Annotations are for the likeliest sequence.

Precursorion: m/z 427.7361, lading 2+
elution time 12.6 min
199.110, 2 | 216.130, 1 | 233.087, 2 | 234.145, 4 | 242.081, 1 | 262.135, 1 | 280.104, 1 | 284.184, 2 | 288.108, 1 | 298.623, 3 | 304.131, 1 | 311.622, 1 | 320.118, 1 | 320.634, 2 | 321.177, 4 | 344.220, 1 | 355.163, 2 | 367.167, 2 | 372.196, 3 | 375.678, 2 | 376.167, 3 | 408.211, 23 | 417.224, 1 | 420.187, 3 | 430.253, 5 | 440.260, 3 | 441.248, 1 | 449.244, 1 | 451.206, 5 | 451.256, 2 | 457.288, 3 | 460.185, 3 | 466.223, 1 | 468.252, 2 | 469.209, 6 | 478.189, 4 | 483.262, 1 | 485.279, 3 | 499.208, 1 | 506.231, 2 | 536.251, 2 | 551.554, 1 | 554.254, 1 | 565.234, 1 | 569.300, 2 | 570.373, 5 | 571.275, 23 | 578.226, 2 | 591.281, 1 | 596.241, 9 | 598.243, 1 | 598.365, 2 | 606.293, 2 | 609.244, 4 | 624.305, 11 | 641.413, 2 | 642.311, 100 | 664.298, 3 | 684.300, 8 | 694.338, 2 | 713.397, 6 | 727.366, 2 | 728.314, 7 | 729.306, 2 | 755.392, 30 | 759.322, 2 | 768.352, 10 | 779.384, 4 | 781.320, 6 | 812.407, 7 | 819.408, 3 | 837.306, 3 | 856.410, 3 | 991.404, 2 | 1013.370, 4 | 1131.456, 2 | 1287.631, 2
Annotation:
234.145 y2
321.177 y3
408.211 y4
554.254 y5-NH3
571.275 y5
624.305 y6-H2O
642.311 y6
755.392 y7
Putative peptide: VIAYSSSK 0.99
Error: +3.6 ppm
Cleavages seen: 6 of 7
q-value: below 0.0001
Protein match: NAD(P)-dependent dehydrogenase, short-chain alcohol dehydrogenase family (SAMN05444388_12216, A0A1M5W1U9)
Protein positions: 145-152
Organism: Flavobacterium johnsoniae
Measured neutral mass: 853.458 Da
Residues whose order the peaks leave open: S7-K8

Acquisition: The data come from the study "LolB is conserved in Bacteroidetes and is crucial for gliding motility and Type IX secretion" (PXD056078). The sample was prepared from Flavobacterium johnsoniae. The protease here was trypsin. These spectra were measured on timsTOF Pro.